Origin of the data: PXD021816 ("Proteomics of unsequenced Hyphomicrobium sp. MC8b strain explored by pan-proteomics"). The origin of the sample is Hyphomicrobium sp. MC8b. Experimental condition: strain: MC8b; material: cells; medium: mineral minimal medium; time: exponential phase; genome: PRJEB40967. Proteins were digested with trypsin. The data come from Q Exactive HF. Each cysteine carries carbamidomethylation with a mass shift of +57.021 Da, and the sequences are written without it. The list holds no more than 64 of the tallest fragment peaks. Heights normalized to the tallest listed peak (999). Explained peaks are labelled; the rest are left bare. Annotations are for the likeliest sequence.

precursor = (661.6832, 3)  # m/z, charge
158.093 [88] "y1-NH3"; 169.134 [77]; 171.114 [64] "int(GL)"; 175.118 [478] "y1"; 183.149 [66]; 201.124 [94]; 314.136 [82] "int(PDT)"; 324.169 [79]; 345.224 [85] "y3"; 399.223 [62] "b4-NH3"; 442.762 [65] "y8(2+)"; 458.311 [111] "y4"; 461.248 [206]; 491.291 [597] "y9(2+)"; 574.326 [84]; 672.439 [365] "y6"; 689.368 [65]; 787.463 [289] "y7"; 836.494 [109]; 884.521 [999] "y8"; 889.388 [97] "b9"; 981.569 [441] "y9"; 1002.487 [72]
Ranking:
1) LKSSEDDGGLPPDTILVAR (good)
Mass error: -2.1 ppm; Explained intensity: 82%; Cleavages seen: 8 of 18; Observed mass: 1982.028 Da; Residues whose order the peaks leave open: L1-G9, T14-I15, V17-A18